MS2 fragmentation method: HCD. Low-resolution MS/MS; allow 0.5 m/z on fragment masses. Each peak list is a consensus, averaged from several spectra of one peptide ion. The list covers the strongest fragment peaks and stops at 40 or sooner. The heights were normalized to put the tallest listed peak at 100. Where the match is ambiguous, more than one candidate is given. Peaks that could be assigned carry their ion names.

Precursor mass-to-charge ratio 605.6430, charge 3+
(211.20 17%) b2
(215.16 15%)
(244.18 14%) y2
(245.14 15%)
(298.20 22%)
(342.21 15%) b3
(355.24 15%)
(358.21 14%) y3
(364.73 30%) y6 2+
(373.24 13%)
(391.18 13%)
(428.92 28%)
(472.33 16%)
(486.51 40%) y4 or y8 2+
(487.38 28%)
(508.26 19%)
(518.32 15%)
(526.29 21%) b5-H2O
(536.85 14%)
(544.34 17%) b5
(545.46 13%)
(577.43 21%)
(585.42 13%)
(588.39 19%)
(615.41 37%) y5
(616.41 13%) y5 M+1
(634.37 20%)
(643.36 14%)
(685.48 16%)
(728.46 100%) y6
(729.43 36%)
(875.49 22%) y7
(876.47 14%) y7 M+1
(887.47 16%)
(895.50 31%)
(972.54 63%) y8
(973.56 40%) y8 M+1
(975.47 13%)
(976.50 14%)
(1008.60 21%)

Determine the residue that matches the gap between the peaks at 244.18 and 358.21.
Here the gap is 114.03, a match for asparagine (N) with its residue mass of 114.04.

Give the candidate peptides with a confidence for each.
{"E(pyro)VMTTLWPFLEQNPK": "99%"}

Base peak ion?
The signal at m/z 728.46 corresponds to y6, namely the last 6 residues (LEQNPK), charge 1+.